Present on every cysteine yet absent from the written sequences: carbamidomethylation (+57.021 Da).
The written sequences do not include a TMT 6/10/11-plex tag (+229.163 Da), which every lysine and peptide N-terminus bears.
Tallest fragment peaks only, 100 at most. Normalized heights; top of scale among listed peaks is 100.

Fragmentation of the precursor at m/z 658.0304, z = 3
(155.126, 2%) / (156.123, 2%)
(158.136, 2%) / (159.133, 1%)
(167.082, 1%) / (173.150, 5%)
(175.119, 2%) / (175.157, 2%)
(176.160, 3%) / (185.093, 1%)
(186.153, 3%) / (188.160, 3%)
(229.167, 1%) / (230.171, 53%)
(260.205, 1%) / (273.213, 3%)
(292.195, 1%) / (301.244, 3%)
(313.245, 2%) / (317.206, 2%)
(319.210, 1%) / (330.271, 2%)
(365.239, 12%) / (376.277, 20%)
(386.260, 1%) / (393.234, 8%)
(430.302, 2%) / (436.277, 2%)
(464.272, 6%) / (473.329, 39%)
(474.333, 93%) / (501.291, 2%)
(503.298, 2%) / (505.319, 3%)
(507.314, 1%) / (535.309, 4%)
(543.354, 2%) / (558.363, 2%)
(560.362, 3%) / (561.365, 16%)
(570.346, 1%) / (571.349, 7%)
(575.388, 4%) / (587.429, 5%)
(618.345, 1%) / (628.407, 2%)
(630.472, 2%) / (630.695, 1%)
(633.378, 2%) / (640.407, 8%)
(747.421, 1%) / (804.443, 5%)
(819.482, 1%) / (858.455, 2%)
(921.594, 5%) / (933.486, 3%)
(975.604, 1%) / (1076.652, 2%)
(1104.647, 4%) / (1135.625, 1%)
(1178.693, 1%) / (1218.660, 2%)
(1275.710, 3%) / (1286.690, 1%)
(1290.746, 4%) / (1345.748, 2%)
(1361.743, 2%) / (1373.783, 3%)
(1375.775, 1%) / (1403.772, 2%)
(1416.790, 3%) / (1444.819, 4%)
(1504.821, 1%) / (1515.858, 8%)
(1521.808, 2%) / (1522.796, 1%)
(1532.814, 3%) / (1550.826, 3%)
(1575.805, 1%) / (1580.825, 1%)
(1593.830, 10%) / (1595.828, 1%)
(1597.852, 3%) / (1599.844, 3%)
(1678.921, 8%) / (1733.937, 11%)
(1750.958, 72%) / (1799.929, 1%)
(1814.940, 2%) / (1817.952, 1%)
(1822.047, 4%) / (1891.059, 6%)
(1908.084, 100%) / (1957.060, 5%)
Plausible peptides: {"YAAM(ox)KEGNQEK": 0.90}
Share of listed intensity explained: 24%
Bonds covered: 10 of 10
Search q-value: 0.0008
From protein: Corrinoid adenosyltransferase MMAB (MMAB, Q96EY8)
Residues whose order the peaks leave open: none
Peak assignments: cleaved tag (230.171), y1+ (376.277), a1+ (365.239), b1+ (393.234), y10-CH4SO+ (1515.858), b2+ (464.272), y5+ (804.443), b3+ (535.309), y7+ (1290.746), y9-CH4SO+ (1444.819), b6-CH4SO+ (1104.647), b10-CH4SO+ (1532.814), b8-CH4SO+ (1275.710), y8-CH4SO+ (1373.783), y6+ (933.486), y2+ (505.319), y3+ (633.378), a2+ (436.277), b9-CH4SO+ (1403.772), a3+ (507.314), b4-CH4SO+ (618.345), b5-CH4SO+ (975.604), y4+ (747.421)

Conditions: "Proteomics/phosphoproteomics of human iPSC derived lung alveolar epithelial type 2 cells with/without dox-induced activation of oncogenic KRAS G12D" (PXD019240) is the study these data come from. The sample was sourced from Homo sapiens. Recorded for this sample: strain: iPSC line with NKX2-1 GFP and SFTPC tdTomato reporters; material: iPSC-derived alveolar epithelial type 2 cells; genotype: doxycycline-inducible KRAS G12D in AAVS1; extract: whole proteome; tmt mix: doxycycline vs vehicle. Protein digestion was performed with trypsin. Spectrometer: Q Exactive HF-X. Peaks come from MaxQuant's processed lists, in which most multiply charged fragments are given as 1+.